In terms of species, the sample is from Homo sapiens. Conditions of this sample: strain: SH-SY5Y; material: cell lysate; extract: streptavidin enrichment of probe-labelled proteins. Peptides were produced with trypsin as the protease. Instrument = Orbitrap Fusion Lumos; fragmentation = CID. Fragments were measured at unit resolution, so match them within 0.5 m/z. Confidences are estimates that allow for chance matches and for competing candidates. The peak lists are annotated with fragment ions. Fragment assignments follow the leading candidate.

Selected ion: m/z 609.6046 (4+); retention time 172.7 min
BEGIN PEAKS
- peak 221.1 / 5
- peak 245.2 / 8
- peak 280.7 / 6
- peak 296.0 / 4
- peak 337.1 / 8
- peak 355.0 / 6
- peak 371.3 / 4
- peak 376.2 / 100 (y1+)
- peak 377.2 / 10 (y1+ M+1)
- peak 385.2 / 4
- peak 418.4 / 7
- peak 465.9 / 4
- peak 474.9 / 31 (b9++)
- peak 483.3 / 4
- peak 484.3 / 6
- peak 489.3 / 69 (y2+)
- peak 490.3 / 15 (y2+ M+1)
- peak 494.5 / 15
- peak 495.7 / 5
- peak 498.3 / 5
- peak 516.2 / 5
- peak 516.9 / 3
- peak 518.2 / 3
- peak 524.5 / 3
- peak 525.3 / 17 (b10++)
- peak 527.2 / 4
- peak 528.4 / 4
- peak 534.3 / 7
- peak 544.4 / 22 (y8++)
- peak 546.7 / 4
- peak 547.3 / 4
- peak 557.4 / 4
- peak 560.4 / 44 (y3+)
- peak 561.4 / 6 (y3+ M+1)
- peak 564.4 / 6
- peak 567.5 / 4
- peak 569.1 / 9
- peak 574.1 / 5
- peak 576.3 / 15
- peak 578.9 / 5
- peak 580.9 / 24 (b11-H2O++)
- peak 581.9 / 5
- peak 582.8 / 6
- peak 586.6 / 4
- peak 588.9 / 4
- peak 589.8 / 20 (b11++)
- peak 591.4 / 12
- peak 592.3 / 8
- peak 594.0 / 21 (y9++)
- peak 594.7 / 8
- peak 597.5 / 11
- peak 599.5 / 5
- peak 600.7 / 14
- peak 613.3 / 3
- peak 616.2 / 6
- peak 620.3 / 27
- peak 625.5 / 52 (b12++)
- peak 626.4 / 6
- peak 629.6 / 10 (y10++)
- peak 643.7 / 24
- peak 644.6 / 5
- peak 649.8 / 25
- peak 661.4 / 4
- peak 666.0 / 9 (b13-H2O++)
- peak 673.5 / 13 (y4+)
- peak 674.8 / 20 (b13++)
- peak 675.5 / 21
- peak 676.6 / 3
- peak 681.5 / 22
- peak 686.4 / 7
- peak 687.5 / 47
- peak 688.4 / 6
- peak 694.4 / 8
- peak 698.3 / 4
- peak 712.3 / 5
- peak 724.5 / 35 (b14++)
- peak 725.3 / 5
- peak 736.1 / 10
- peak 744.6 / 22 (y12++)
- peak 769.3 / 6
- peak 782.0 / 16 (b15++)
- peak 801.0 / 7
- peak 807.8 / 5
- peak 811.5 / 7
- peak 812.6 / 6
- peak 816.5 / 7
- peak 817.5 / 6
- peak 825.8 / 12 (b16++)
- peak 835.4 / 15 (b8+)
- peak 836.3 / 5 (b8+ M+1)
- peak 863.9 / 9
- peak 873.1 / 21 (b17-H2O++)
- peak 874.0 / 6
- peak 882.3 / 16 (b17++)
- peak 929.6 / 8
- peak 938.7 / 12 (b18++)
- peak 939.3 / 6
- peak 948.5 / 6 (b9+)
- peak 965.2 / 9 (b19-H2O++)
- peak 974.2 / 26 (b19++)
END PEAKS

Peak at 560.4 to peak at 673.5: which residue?
Difference 113.1, in line with leucine or isoleucine (L/I) (residue mass 113.1).

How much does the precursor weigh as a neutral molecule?
Multiplying (m/z − 1.00728) by 4 gives a neutral mass of 2434.389 Da.

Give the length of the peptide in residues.
It contains 21 residues.

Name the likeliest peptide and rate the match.
VHAELADVLTEAVVDSILAIK(+229.16)
Confidence in the match: firm, 99%

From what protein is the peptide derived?
T-complex protein 1 subunit zeta (CCT6A, P40227), residues 160 to 180.

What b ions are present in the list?
b8, b9, b10, b11, b12, b13, b14, b15, b16, b17, b18 and b19.